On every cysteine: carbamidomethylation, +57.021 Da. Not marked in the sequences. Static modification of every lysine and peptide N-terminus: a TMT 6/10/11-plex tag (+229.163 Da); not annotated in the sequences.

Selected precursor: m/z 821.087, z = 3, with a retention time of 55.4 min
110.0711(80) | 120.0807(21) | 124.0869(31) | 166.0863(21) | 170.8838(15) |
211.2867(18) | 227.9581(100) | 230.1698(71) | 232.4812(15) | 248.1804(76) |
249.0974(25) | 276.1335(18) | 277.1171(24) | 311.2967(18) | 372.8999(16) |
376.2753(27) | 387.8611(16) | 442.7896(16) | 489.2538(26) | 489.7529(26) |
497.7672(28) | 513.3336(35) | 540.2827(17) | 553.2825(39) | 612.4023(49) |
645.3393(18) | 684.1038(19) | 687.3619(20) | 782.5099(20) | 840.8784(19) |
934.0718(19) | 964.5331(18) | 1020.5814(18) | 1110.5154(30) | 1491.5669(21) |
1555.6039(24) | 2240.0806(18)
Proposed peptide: TVDYTADDHNGFNAVVHK
Reliability: probable
Next best: none
Mods: only the fixed ones
Molecular formula: C103[13C]8H167N27[15N]2O34
Matched intensity: 31%
Bonds covered: 5 of 17
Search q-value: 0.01
Neutral mass: 2460.239 Da
Assignments: 110.0711: imm H | 120.0807: imm F | 230.1698: tag ion | 376.2753: y1 | 513.3336: y2 | 612.4023: y3 | 782.5099: y5 | 1110.5154: b8

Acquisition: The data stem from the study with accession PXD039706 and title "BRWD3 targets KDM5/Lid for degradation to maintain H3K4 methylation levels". This sample is of Drosophila melanogaster origin. The study asks how the Cul4-DDB1 substrate receptor BRWD3 controls H3K4 methylation in Drosophila. Anti-HA immunoprecipitates from embryos expressing BRWD3-HA and from Oregon-R control embryos (three biological replicates each) were TMT-labelled, pooled and analysed together to find BRWD3 interactors. Experimental condition: material: embryos; time: 18-24 h after egg laying; extract: anti-HA immunoprecipitation; mixed conditions: BRWD3-HA IP and Oregon-R control IP, 3 replicates each. Proteins were subjected to digestion with trypsin. Mass spectrometer Orbitrap Fusion, fragmentation HCD.